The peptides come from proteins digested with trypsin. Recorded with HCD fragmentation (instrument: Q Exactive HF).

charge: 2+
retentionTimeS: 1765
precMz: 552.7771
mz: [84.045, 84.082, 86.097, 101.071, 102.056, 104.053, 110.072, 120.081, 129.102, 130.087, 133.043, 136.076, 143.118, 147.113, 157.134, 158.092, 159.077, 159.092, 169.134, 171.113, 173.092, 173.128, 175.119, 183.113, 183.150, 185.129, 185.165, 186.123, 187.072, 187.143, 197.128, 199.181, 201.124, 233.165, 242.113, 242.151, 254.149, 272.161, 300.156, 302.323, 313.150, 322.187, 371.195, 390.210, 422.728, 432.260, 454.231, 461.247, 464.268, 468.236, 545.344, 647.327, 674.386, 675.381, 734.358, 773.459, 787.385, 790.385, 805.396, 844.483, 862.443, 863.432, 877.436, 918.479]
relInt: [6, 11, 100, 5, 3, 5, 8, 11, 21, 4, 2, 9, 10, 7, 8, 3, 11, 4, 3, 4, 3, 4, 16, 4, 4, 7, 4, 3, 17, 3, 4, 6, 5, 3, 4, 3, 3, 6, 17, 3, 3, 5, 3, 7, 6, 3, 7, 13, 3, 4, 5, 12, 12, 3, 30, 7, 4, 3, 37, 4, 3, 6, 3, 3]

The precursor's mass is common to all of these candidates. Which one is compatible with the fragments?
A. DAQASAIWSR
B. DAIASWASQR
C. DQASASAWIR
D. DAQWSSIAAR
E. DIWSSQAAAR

Answer: B

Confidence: near certain, 99%
Assignments: y_1 (175.119), y_3 (390.210), y_4 (461.247), y_5 (647.327), y_6 (734.358), y_7 (805.396), y_8 (918.479), b_2 (187.072), b_3 (300.156), b_4 (371.195), y_1-17 (158.092), y_7-18 (787.385), a_2 (159.077), a_3 (272.161), int AI-28 (157.134), int AI (185.129), Q-17 immonium (84.045), L/I immonium (86.097), Q immonium (101.071), W immonium (159.092)